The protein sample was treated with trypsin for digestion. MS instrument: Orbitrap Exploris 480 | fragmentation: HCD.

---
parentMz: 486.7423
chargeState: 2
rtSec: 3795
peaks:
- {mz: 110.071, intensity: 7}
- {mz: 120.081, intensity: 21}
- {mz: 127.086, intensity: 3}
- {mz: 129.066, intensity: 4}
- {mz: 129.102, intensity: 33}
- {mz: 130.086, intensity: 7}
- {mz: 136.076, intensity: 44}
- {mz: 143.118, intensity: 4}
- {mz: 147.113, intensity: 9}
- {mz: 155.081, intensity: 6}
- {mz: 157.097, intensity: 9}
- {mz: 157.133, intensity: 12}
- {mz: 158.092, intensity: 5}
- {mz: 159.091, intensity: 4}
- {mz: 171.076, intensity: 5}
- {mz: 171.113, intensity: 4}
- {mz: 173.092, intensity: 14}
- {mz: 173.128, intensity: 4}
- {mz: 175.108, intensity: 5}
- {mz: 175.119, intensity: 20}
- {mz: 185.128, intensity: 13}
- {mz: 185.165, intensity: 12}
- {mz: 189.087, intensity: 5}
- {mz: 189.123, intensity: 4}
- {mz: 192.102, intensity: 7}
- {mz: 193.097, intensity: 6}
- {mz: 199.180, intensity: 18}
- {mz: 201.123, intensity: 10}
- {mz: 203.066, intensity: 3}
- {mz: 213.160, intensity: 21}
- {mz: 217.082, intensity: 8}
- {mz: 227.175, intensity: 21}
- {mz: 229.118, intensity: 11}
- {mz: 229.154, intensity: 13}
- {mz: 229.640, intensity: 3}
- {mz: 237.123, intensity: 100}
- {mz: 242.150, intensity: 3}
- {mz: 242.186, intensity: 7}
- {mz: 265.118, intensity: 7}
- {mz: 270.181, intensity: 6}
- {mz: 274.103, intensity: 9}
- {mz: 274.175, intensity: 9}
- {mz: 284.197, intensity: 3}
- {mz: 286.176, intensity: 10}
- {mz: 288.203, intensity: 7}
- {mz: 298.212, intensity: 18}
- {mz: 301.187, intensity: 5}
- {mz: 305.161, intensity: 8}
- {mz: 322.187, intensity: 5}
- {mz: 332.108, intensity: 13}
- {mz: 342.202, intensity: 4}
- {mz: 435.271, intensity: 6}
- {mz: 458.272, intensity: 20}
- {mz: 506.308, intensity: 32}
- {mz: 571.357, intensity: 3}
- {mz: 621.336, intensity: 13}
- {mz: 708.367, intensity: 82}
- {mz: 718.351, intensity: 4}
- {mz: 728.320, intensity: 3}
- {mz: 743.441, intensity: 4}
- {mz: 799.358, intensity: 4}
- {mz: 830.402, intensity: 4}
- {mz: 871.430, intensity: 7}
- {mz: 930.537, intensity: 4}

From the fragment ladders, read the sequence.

Precursor m/z 486.7423 at 2+ works out to 971.470 Da neutral mass.

y series, reading in from the C-terminus, initial value water plus a proton (19.018):
y1 175.119: +156.101 = R
y2 322.187: +147.068 = F
y3 435.271: +113.084 = L/I
y4 506.308: +71.037 = A
y5 621.336: +115.028 = D
y6 708.367: +87.031 = S
y7 871.430: +163.063 = Y
From: last y ion; to: whole peptide (MH+); difference: 101.05 = T

The peptide assignment is TYSDALFR, for which the calculated mass is 971.471 Da. The mass differences alone cannot distinguish L from I.

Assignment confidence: 0.99
Peak assignments: 120.081 -> imm. F, 136.076 -> imm. Y, 157.133 -> int AL-CO, 158.092 -> y1-NH3, 175.119 -> y1, 185.128 -> int AL, 203.066 -> int SD, 237.123 -> a2, 265.118 -> b2, 274.103 -> int SDA, 305.161 -> y2-NH3, 322.187 -> y2, 435.271 -> y3, 506.308 -> y4, 621.336 -> y5, 708.367 -> y6, 871.430 -> y7